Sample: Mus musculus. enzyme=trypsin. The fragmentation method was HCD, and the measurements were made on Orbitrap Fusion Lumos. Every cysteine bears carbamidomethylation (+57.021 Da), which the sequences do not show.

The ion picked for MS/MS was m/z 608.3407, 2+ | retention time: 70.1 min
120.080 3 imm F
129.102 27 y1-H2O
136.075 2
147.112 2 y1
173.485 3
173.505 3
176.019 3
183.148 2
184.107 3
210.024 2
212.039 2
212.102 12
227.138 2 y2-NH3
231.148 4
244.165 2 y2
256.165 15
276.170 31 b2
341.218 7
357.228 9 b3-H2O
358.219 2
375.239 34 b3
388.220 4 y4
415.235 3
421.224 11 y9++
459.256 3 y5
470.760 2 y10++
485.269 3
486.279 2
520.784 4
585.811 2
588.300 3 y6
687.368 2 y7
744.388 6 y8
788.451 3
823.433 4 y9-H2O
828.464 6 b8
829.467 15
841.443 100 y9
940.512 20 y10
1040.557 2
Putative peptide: FKVPGVEASGPK
Confidence: 0.99
Competing matches: none found
Modified residues: none | Elemental formula: C56H90N14O16 | Theoretical neutral mass: 1214.6659 Da | Precursor error: +0.8 ppm | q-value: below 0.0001 | Observed mass: 1214.667 Da | Residues the ladder does not order: F1-K2, S9-G10